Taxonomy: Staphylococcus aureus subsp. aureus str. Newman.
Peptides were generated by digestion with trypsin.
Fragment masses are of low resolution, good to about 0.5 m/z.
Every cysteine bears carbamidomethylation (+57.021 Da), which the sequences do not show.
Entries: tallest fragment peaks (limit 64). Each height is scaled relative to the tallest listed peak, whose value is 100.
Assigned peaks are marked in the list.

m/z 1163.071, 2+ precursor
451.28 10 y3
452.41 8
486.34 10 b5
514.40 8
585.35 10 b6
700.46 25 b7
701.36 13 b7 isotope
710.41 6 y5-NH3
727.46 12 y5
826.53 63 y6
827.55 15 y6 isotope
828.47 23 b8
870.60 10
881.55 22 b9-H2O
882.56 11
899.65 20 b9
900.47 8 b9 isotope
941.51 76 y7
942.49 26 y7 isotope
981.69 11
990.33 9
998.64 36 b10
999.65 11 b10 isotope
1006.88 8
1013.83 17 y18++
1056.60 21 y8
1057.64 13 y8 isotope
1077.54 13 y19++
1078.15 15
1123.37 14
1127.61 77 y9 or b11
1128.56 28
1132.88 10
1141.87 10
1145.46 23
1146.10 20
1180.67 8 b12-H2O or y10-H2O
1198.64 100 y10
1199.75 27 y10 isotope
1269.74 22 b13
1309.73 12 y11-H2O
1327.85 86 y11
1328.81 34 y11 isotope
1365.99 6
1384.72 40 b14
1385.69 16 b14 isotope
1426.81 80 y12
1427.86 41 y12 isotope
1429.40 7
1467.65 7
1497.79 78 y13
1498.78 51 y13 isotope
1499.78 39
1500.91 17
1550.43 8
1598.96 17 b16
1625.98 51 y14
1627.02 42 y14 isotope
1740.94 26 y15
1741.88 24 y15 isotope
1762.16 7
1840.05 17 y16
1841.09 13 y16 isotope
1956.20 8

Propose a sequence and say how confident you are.
GNKADVDKAVEAADDVYLEFR
Confidence: 0.99

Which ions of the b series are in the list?
b5, b6, b7, b8, b9, b10, b13, b14 and b16.

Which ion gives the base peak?
The peak at m/z 1198.64 is assigned to y10, which represents the last 10 residues (AADDVYLEFR), charge 1+.